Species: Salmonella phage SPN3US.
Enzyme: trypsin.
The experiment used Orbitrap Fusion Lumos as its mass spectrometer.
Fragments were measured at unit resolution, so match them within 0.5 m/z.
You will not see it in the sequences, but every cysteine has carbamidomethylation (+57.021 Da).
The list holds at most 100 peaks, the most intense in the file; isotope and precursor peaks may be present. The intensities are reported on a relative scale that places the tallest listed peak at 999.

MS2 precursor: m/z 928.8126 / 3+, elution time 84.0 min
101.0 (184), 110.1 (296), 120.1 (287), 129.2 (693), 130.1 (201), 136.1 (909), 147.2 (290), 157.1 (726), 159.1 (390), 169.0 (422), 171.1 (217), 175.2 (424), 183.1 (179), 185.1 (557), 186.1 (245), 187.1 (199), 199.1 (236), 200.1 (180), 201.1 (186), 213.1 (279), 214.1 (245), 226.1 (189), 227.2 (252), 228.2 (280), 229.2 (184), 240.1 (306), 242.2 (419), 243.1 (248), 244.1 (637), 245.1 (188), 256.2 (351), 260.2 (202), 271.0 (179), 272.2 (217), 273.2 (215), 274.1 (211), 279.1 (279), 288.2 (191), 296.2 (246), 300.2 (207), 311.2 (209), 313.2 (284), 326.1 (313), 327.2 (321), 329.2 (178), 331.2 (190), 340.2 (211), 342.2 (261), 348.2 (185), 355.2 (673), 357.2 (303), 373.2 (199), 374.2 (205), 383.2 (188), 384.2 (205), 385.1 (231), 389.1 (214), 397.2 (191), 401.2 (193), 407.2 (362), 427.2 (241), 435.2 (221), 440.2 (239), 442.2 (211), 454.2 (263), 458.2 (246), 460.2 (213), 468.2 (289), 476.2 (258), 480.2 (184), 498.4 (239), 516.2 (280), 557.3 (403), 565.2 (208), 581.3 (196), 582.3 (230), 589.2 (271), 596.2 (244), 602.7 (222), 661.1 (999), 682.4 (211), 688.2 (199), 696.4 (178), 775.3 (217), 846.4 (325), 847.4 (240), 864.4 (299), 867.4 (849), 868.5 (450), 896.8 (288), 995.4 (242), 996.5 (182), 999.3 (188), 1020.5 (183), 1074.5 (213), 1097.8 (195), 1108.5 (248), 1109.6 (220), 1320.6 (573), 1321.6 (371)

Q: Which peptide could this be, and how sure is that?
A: AIYDQSVESDSGLVPDIKPNVPWVR (high, 98%)

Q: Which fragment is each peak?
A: 136.1 = imm(Y); 867.4 = y7; 157.1 = a2; 1320.6 = y11; 185.1 = b2; 868.5 = y7 isotope; 175.2 = y1; 557.3 = y4; 159.1 = imm(W); 1321.6 = y11 isotope; 256.2 = y2-18; 896.8 = y16(2+); 279.1 = y4(2+); 1108.5 = y9 or b10; 995.4 = y8 or y18-18(2+); 498.4 = y8(2+); 435.2 = a4; 460.2 = y3; 442.2 = y3-18; 274.1 = y2; 1097.8 = y20(2+); 348.2 = b3

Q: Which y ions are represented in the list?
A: y1, y2, y3, y4, y7, y8, y11, y16 and y20.